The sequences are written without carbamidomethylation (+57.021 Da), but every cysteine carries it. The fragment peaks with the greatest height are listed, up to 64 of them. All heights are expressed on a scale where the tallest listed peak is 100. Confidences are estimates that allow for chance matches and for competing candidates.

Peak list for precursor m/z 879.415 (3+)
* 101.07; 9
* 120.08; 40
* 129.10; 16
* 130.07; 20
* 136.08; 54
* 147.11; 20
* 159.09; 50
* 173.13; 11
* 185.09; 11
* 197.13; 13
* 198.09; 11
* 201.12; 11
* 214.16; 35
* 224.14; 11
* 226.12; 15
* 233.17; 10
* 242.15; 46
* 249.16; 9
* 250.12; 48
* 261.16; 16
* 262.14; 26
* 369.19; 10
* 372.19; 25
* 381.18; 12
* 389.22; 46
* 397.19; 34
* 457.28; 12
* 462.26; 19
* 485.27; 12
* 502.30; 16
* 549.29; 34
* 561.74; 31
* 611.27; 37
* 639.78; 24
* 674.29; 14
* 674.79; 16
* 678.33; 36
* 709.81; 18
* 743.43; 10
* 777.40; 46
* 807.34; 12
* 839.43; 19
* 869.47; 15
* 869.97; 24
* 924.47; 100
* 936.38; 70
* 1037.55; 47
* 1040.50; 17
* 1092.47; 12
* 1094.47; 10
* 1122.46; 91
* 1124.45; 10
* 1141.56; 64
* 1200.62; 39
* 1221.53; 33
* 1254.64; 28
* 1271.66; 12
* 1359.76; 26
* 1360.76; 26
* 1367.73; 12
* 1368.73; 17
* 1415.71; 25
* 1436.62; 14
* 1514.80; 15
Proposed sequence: [Acetyl]-AAGQNGHEEWVGSAYLFVESSLDK
Match probability: 0.99
Modified residues: acetylation on the N-terminus | Calculated monoisotopic mass: 2635.2191 Da | Order not fixed by the main ion series: A1-A2, G3-E8, S21-L22
Fragment assignments:
m/z 101.07: Q immonium
m/z 120.08: F immonium
m/z 129.10: y1-H2O
m/z 136.08: Y immonium
m/z 147.11: y1
m/z 159.09: W immonium
m/z 173.13: int SL-CO
m/z 185.09: b2
m/z 201.12: int SL
m/z 233.17: int LF-CO
m/z 261.16: int LF
m/z 262.14: y2
m/z 462.26: y4
m/z 549.29: y5
m/z 561.74: b10^2+
m/z 611.27: b11^2+
m/z 639.78: b12^2+
m/z 674.29: b13-H2O^2+
m/z 674.79: b13-H2O^2+ 13C
m/z 678.33: y6
m/z 709.81: b14-H2O^2+
m/z 777.40: y7
m/z 807.34: b8
m/z 924.47: y8
m/z 936.38: b9
m/z 1037.55: y9
m/z 1094.47: a10
m/z 1122.46: b10
m/z 1200.62: y10
m/z 1221.53: b11
m/z 1271.66: y11
m/z 1415.71: y13
m/z 1436.62: b14
Further peaks fit a co-eluting peptide: QLFLITNSPFSFVDK/2 at m/z 878.47, with b2 242.15, b3 389.22, b4 502.30, y7 839.43, y9 1040.50, y10 1141.56, y11 1254.64, y12 1367.73, y13 1514.80

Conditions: Species of origin: Homo sapiens. The proteins were cleaved with trypsin. Fragmentation | HCD.